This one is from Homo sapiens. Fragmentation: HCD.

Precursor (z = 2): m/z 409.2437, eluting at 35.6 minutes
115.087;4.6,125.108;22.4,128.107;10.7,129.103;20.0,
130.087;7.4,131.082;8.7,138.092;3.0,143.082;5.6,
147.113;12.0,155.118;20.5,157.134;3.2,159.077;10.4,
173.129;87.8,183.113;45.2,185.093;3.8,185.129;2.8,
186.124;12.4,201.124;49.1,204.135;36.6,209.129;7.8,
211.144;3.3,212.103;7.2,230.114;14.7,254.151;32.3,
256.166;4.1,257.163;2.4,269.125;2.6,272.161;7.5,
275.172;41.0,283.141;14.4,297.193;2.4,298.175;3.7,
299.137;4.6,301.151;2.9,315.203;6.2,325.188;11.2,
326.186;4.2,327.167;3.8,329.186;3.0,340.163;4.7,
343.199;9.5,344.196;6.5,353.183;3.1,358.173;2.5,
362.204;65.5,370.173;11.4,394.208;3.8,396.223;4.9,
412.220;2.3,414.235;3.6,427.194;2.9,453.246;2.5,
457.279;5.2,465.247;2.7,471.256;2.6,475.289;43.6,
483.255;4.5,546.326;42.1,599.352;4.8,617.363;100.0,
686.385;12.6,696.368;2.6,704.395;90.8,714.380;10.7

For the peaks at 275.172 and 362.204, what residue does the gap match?
It works out to 87.032, which fits serine (S) (residue mass 87.032).

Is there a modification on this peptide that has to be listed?
None to report.

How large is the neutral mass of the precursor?
Neutral mass = 2 × (m/z − 1.00728) = 816.473 Da.

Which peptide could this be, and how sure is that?
LSAALSAGK
Conf.: 0.99

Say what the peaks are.
115.09 is internal AA-CO, 129.10 is y1-H2O+, 130.09 is y1-NH3+, 131.08 is internal SA-CO, 143.08 is internal AA, 147.11 is y1+, 157.13 is internal AL-CO, 159.08 is internal SA, 173.13 is a2+, 183.11 is b2-H2O+, 185.13 is internal AL, 186.12 is y2-H2O+, 201.12 is b2+, 204.14 is y2+, 212.10 is internal SAA-H2O, 230.11 is internal SAA, 254.15 is b3-H2O+, 256.17 is internal AAL, 257.16 is y3-H2O+, 272.16 is b3+, 275.17 is y3+, 315.20 is a4+, 325.19 is b4-H2O+, 343.20 is b4+, 344.20 is y4-H2O+, 362.20 is y4+, 457.28 is y5-H2O+, 475.29 is y5+, 546.33 is y6+, 599.35 is y7-H2O+, 617.36 is y7+, 686.39 is y8-H2O+, 704.40 is y8+